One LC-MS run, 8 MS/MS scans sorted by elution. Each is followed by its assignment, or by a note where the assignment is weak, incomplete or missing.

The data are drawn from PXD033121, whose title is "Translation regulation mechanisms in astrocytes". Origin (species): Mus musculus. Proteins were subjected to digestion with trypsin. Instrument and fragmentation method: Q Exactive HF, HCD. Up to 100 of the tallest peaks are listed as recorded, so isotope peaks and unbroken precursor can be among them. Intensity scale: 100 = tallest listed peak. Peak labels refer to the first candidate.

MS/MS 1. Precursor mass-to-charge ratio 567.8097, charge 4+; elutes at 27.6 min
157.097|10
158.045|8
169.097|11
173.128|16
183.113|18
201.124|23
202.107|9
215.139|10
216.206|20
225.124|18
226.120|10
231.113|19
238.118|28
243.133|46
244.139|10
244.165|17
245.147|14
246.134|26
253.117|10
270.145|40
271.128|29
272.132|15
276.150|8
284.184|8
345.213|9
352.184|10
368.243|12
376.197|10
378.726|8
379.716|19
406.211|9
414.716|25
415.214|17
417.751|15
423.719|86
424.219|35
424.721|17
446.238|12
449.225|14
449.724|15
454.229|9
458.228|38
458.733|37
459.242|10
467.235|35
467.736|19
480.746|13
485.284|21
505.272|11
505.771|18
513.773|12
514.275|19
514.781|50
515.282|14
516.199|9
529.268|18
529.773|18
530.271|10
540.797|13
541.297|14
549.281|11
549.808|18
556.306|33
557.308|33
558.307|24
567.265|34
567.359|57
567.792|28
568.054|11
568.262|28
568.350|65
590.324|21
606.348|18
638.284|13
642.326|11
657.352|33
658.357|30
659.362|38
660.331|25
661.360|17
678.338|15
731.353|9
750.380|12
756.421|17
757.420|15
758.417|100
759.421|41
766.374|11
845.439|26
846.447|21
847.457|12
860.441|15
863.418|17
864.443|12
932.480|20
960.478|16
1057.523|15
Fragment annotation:
638.284  y5
766.374  y6
863.418  y7
960.478  y8
480.746  y8(2+)
1057.523  y9
529.268  y9(2+)
417.751  b8(2+)
549.808  b10(2+)
606.348  b11(2+)
201.124  y2-NH3
540.797  b10-H2O(2+)
541.297  b10-NH3(2+)
529.773  y9(2+) iso1
530.271  y9(2+) iso2
Best candidate: GRPKAPQVYTIPPPKEQM(diox)AK
Chance of being right: 30%
Competing matches: other (70%)

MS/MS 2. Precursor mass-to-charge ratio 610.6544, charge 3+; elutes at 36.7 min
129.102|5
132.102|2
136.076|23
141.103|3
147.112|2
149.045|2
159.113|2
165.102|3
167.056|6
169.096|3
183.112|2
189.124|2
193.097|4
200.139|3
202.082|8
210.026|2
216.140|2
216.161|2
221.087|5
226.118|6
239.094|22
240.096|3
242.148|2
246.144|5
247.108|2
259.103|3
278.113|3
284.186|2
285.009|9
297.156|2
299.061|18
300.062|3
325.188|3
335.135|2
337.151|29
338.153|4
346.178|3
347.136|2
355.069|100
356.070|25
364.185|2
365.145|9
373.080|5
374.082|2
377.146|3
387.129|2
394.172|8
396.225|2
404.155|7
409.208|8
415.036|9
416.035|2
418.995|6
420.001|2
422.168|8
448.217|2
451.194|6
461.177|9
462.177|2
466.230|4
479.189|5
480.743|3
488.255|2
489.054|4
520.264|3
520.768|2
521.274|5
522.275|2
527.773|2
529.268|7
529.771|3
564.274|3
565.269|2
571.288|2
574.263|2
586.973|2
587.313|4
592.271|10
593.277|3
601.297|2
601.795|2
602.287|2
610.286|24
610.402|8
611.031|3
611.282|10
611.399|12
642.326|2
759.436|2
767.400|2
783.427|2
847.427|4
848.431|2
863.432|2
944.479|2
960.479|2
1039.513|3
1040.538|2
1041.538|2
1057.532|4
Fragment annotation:
147.112  y1
847.427  y7
960.479  y8
480.743  y8(2+)
1057.532  y9
529.268  y9(2+)
767.400  y13(2+)
586.973  y15(3+)
169.096  b2
297.156  b3
396.225  b4
129.102  y1-H2O
200.139  y2-H2O
1039.513  y9-H2O
520.264  y9-H2O(2+)
642.326  b6-H2O
141.103  a2
136.076  Y immonium
520.768  y9-H2O(2+) iso1
529.771  y9(2+) iso1
848.431  y7 iso1
Best candidate: APQVYTIPP(ox)PKEQM(ox)AK
Chance of being right: 20%
Competing matches: APQVYTIP(ox)PPKEQM(ox)AK (10%); APQVYTIPPP(ox)KEQM(ox)AK (10%); other (60%)
Too few site-determining ions to place the modification firmly.

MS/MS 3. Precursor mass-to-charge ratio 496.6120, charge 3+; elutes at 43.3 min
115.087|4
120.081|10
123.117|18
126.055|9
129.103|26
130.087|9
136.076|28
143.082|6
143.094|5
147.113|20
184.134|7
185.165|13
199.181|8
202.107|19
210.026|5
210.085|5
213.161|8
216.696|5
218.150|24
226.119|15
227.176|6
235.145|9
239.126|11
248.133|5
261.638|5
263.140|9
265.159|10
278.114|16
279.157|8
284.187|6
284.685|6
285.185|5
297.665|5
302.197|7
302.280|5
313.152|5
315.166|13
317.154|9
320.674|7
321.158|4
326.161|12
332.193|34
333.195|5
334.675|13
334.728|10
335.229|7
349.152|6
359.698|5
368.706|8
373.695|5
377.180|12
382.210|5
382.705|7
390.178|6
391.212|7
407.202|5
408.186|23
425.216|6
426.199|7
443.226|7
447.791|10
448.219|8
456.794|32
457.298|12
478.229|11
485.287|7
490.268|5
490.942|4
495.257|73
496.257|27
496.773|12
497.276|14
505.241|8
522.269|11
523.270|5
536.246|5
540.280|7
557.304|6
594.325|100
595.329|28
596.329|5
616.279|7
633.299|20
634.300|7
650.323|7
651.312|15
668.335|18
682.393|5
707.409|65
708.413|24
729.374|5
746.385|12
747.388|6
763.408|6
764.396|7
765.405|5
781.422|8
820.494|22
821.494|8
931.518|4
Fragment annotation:
147.113  y1
218.150  y2
332.193  y3
248.133  y4(2+)
594.325  y5
297.665  y5(2+)
707.409  y6
820.494  y7
443.226  b4
540.280  b5
668.335  b6
334.675  b6(2+)
781.422  b7
391.212  b7(2+)
129.103  y1-H2O
130.087  y1-NH3
315.166  y3-NH3
478.229  y4-NH3
931.518  y8-NH3
210.085  b2-H2O
425.216  b4-H2O
426.199  b4-NH3
522.269  b5-H2O
261.638  b5-H2O(2+)
650.323  b6-H2O
651.312  b6-NH3
326.161  b6-NH3(2+)
763.408  b7-H2O
764.396  b7-NH3
382.210  b7-H2O(2+)
382.705  b7-NH3(2+)
143.082  a1
490.942  parent-NH3(3+)
185.165  internal LV-CO
199.181  internal LL-CO
213.161  internal LV
226.119  internal PQ
227.176  internal LL
235.145  internal VY-CO
263.140  internal VY
278.114  internal YN
313.152  internal SPQ
349.152  internal YNA
377.180  internal VYN
448.219  internal VYNA
490.268  internal LVYN
136.076  Y immonium
333.195  y3 iso1
523.270  b5-H2O iso1
595.329  y5 iso1
596.329  y5 iso2
708.413  y6 iso1
765.405  b7-NH3 iso1
821.494  y7 iso1
Best candidate: (ac)-QGKSPQLLVYNAK
Chance of being right: 85%
Competing matches: other (15%)
Modifications: acetylation on the N-terminus

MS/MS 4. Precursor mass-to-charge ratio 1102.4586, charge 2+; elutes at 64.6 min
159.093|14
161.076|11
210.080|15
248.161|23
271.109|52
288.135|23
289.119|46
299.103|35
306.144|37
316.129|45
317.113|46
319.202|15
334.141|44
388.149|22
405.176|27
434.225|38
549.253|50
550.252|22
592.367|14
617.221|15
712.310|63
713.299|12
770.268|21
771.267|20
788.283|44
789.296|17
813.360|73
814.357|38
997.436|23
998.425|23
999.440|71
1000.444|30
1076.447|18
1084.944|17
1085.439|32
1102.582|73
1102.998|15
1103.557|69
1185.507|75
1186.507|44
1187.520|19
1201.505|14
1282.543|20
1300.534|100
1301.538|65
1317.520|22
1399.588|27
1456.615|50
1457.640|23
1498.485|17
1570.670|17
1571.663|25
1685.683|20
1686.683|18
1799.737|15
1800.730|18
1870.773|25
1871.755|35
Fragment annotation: no assignments
Best candidate: no peptide assigned

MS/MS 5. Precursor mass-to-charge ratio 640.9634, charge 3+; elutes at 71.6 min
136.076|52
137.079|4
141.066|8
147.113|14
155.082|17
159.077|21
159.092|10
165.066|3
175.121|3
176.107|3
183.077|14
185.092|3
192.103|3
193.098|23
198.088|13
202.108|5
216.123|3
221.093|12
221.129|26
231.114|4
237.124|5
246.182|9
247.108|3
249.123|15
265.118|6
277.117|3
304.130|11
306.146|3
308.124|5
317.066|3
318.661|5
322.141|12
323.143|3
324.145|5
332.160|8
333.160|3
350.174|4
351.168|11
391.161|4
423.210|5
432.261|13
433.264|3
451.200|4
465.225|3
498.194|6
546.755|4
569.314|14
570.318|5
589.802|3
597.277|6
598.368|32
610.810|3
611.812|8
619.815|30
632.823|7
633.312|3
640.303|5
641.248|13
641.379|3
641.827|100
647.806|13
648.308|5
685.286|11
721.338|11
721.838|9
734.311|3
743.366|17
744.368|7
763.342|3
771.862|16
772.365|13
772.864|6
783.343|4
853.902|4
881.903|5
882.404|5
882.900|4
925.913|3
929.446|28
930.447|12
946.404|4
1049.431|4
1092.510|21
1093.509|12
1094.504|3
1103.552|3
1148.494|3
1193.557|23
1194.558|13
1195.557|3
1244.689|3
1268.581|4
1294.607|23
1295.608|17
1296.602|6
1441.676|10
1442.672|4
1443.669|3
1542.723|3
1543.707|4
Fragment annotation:
147.113  y1
246.182  y2
432.261  y3
1193.557  y8
597.277  y8(2+)
1294.607  y9
647.806  y9(2+)
1441.676  y10
721.338  y10(2+)
1542.723  y11
771.862  y11(2+)
881.903  y13(2+)
159.077  b2
141.066  b2-H2O
198.088  b3-H2O
304.130  internal GYT-H2O
308.124  internal SGY
322.141  internal GYT
332.160  internal TFT-H2O
350.174  internal TFT
136.076  Y immonium
159.092  W immonium
137.079  Y immonium iso1
323.143  internal GYT iso1
333.160  internal TFT-H2O iso1
433.264  y3 iso1
648.308  y9(2+) iso1
721.838  y10(2+) iso1
772.365  y11(2+) iso1
772.864  y11(2+) iso2
882.404  y13(2+) iso1
882.900  y13(2+) iso2
1194.558  y8 iso1
1195.557  y8 iso2
1295.608  y9 iso1
1296.602  y9 iso2
1442.672  y10 iso1
1443.669  y10 iso2
Best candidate: ASGYTFTSYWM(cam)HWVK
Chance of being right: 70%
Competing matches: other (30%)

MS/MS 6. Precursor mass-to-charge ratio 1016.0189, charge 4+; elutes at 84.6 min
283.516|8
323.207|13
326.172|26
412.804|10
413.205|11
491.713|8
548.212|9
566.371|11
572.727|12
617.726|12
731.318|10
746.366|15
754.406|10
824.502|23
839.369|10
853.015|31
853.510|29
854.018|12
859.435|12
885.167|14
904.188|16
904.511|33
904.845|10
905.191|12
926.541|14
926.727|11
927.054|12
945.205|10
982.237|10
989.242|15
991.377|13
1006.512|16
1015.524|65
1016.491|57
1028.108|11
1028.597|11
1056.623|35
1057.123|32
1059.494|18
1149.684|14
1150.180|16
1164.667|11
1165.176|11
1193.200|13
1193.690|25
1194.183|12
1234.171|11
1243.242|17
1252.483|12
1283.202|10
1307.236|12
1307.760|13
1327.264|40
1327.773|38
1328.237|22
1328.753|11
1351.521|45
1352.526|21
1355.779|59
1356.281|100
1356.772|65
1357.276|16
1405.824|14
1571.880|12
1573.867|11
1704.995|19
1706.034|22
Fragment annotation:
1704.995  y15
853.015  y15(2+)
926.541  y16(2+)
1056.623  y18(2+)
1149.684  y20(2+)
1193.200  y21(2+)
1307.236  y23(2+)
1355.779  y24(2+)
904.188  y24(3+)
991.377  b8
1351.521  b11
617.726  b10-H2O(2+)
323.207  internal PPK
326.172  internal VPE
413.205  internal PEVS
731.318  internal PC(cam)IC(cam)TV
853.510  y15(2+) iso1
854.018  y15(2+) iso2
1057.123  y18(2+) iso1
1150.180  y20(2+) iso1
1352.526  b11 iso1
1356.281  y24(2+) iso1
1356.772  y24(2+) iso2
1357.276  y24(2+) iso3
Best candidate: DC(cam)GC(cam)KPC(cam)IC(cam)TVPEVSSVFIFPPKPKD(cam)VLTITLTPK
Chance of being right: 15%
Competing matches: DC(cam)GC(cam)KPC(cam)IC(cam)TVPEVSSVFIFPPKPK(cam)DVLTITLTPK (10%); DC(cam)GC(cam)KPC(cam)IC(cam)TVPEVSSVFIFPPK(cam)PKDVLTITLTPK (10%); other (65%)
Too few site-determining ions to place the modification firmly.

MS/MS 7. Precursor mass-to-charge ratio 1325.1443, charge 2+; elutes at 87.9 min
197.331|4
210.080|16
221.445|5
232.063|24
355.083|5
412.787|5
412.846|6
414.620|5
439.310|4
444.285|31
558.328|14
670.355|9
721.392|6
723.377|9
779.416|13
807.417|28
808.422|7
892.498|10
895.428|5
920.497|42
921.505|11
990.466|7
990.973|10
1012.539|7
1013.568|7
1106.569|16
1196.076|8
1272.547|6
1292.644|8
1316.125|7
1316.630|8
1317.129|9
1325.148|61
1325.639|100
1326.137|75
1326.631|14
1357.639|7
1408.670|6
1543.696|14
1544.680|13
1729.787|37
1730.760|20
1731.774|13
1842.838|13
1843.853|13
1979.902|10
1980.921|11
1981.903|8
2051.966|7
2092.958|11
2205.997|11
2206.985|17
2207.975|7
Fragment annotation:
444.285  y4
558.328  y5
721.392  y6
1012.539  y8
1357.639  y11
1543.696  y12
1729.787  y13
1842.838  y14
1979.902  y15
990.466  y15(2+)
670.355  b6
807.417  b7
920.497  b8
1106.569  b9
1292.644  b10
2205.997  b17
779.416  a7
892.498  a8
1316.125  parent-H2O(2+)
1325.148  parent(2+)
808.422  b7 iso1
921.505  b8 iso1
990.973  y15(2+) iso1
1316.630  parent-H2O(2+) iso1
1317.129  parent-H2O(2+) iso2
1325.639  parent(2+) iso1
1326.137  parent(2+) iso2
1326.631  parent(2+) iso3
1843.853  y14 iso1
1980.921  y15 iso1
2206.985  b17 iso1
2207.975  b17 iso2
Best candidate: GLEWLAHIWWDDDKYYNP(ox)ALK
Chance of being right: 35%
Competing matches: other (65%)

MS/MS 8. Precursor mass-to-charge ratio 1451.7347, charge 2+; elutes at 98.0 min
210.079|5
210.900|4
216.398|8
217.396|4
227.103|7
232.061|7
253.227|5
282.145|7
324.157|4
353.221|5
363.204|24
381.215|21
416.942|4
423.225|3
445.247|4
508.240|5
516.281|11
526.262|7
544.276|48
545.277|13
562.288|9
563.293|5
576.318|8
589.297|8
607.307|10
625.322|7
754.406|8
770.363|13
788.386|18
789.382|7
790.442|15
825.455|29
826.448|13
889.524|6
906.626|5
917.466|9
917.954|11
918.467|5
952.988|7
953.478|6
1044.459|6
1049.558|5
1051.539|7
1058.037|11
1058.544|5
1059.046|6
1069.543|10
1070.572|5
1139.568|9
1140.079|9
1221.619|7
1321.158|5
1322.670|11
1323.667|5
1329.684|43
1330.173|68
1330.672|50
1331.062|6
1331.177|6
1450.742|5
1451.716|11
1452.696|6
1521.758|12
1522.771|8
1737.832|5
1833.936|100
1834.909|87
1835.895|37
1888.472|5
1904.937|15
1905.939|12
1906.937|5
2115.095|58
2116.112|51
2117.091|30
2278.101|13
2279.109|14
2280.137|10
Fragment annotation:
576.318  y5
790.442  y7
889.524  y8
1221.619  y11
1322.670  y12
1521.758  y14
1833.936  y18
917.466  y18(2+)
1904.937  y19
952.988  y19(2+)
2115.095  y21
1058.037  y21(2+)
1139.568  y22(2+)
1329.684  y26(2+)
625.322  b6
788.386  b7
1069.543  b10
1321.158  y26-NH3(2+)
227.103  b2-H2O
324.157  b3-H2O
508.240  b5-H2O
607.307  b6-H2O
770.363  b7-H2O
1051.539  b10-H2O
282.145  internal PPS
381.215  internal PPSV
445.247  internal YPLA
544.276  internal PPSVY
545.277  internal PPSVY iso1
1058.544  y21(2+) iso1
1059.046  y21(2+) iso2
1140.079  y22(2+) iso1
1323.667  y12 iso1
1522.771  y14 iso1
1905.939  y19 iso1
1906.937  y19 iso2
2116.112  y21 iso1
Best candidate: (ac)-TTPPSVYPLAPGSAAQTNSMVTLGC(cam)LVK
Chance of being right: 25%
Competing matches: other (75%)